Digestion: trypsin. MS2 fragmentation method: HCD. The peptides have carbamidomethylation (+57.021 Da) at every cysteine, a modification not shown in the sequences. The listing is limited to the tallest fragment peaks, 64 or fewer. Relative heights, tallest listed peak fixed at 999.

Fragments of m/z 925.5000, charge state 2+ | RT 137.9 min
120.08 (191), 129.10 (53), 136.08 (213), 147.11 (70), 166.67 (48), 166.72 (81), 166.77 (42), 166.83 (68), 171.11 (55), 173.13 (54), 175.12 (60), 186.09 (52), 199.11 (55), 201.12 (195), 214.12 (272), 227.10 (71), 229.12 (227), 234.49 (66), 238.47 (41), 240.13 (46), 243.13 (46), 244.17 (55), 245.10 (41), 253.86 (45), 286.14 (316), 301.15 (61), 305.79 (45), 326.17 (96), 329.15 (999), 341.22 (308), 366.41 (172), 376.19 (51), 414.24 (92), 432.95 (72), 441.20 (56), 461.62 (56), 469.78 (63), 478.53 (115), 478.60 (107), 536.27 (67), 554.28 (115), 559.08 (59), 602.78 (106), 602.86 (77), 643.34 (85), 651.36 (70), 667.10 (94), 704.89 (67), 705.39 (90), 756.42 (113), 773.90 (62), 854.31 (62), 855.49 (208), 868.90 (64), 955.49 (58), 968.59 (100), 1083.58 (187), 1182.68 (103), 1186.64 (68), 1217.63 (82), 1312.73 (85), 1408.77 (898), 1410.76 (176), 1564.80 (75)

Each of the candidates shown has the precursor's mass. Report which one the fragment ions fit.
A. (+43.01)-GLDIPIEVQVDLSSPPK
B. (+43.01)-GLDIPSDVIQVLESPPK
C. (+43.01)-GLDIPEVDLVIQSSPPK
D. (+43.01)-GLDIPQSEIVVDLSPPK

C, peptide (+43.01)-GLDIPEVDLVIQSSPPK.

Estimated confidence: confident, 99%
Peak labels:
mz,ion
129.10,y1-H2O
147.11,y1
199.11,int(PE-CO)
201.12,int(LD-CO)
214.12,b2
227.10,int(PE)
229.12,int(LD)
244.17,y2
301.15,a3
326.17,int(DIP)
329.15,b3
341.22,y3
441.20,int(PEVD)
554.28,int(PEVDL)
643.34,y6
704.89,y13(2+)
705.39,y13(2+) isotope
756.42,y7
855.49,y8
968.59,y9
1182.68,y11
1408.77,y13